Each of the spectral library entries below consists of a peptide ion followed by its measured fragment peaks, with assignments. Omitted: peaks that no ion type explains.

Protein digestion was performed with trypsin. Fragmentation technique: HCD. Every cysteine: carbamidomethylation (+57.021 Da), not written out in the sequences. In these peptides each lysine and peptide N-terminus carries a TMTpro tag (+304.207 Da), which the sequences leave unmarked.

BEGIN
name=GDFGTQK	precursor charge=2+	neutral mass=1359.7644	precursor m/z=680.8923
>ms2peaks
120.081 7 imm. F
305.215 56 tag ion
362.236 18 b1
451.320 80 y1
477.263 100 b2
561.368 4 y2-H2O
562.352 12 y2-NH3
579.379 36 y2
596.337 10 a3
624.332 31 b3
671.884 11 parent-H2O(2+)
672.377 5 parent-NH3(2+)
737.448 37 y4
754.404 12 a5
764.390 8 b5-H2O
782.400 28 b5
882.466 8 a6
884.517 55 y5
892.451 14 b6-H2O
910.459 38 b6
999.543 10 y6
END
Probability: 98%

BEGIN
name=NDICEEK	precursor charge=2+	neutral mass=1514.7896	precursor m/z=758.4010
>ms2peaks
305.215 36 tag ion
391.263 4 a1
419.257 23 b1
451.320 57 y1
534.285 100 b2
562.352 5 y2-H2O
580.363 26 y2
619.374 8 a3
647.369 32 b3
709.405 18 y3
749.397 6 parent-H2O(2+)
749.891 9 parent-NH3(2+)
779.404 8 a4
807.399 18 b4
869.436 34 y4
908.448 6 a5
936.442 23 b5
982.520 21 y5
1037.492 5 a6
1065.484 24 b6
1097.547 10 y6
END
Probability: 99%

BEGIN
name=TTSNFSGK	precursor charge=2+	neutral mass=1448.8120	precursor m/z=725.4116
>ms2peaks
305.215 62 tag ion
378.268 19 a1
406.263 81 b1
451.321 50 y1
479.316 9 a2
489.300 9 b2-H2O
507.310 34 b2
508.342 79 y2
566.347 10 a3
576.332 8 b3-H2O
594.341 30 b3
595.375 100 y3
680.391 16 a4
690.375 10 b4-H2O
708.385 83 b4
716.409 14 parent-H2O(2+)
716.902 17 parent-NH3(2+)
742.442 54 y4
827.459 41 a5
839.455 7 y5-NH3
855.454 64 b5
856.486 38 y5
914.492 13 a6
924.477 9 b6-H2O
942.486 49 b6
943.518 42 y6
999.509 22 b7
1044.565 52 y7
END
Probability: 99%